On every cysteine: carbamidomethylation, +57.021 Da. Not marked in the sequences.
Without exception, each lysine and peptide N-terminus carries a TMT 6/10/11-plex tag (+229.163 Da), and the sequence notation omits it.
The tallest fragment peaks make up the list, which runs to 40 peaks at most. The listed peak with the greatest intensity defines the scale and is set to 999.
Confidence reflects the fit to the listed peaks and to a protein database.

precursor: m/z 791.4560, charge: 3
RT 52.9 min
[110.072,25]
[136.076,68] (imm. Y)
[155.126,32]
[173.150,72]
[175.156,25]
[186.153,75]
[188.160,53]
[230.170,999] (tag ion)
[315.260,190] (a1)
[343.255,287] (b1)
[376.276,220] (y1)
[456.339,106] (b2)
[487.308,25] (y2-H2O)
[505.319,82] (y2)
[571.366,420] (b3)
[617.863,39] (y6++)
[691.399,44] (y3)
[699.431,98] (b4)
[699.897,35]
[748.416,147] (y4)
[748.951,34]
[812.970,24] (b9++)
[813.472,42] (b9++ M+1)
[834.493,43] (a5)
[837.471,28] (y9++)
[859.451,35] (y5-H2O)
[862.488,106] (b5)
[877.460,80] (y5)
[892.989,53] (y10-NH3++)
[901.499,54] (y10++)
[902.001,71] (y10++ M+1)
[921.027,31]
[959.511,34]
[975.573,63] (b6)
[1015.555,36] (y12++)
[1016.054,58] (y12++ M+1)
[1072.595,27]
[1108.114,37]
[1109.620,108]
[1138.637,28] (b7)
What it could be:
  ILDQYLYKEGWEK (secure)
PTMs: only the fixed ones; Monoisotopic mass: 2371.3396 Da; Backbone bonds with an ion: 12 of 12; Source protein: Nebulin (Neb, A0A571BF58); Neutral mass: 2371.346 Da

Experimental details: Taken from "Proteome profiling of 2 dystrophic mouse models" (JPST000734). Organism: Mus musculus. Conditions of this sample: strain: C57BL/6 background; material: tibialis anterior muscle; health: mixed: healthy and Duchenne muscular dystrophy models; time: 16 weeks of age; multiplexed genotypes: wild type, mdx, mdx52 (3 mice each); fraction: IEF fraction 66. Digestion enzyme: trypsin. The measurements used Q Exactive as the mass spectrometer and HCD for fragmentation.